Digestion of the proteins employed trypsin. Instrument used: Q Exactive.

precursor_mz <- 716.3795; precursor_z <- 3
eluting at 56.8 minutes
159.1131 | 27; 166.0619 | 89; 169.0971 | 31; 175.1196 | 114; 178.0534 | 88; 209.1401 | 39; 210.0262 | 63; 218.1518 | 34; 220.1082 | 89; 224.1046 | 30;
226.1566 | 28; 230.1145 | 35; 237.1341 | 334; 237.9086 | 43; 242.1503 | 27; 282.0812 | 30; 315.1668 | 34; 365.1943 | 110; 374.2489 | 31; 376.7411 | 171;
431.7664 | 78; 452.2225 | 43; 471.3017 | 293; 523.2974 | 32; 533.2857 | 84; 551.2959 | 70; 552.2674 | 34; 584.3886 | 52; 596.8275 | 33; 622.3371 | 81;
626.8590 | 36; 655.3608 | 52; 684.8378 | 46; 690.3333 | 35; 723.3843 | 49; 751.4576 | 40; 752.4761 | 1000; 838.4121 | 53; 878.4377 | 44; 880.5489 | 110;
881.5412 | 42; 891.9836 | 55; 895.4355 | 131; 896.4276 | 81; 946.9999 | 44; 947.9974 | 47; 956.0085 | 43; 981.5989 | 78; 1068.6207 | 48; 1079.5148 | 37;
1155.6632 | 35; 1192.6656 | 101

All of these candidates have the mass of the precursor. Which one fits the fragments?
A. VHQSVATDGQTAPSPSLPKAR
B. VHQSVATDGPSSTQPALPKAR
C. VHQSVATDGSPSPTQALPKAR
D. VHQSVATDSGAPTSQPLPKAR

B, sequence VHQSVATDGPSSTQPALPKAR. The b and y ions that match come to 17 for A, 23 for B, 19 for C and 14 for D.

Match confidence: secure
Interpreted peaks: 169.0971 internal-PA | 175.1196 y1 | 209.1401 a2 | 226.1566 internal-PK | 230.1145 internal-TQ | 237.1341 b2 | 315.1668 internal-QSV | 365.1943 b3 | 374.2489 y3 | 376.7411 y7^2 | 452.2225 b4 | 471.3017 y4 | 523.2974 a5 | 533.2857 b5-H2O | 551.2959 b5 | 584.3886 y5 | 622.3371 b6 | 626.8590 y12^2 | 655.3608 y13^2 | 723.3843 b7 | 752.4761 y7 | 838.4121 b8 | 878.4377 b18-H2O^2 | 880.5489 y8 | 891.9836 y18^2 | 895.4355 b9 | 946.9999 y19-H2O^2 | 956.0085 y19^2 | 981.5989 y9 | 1068.6207 y10 | 1079.5148 b11 | 1155.6632 y11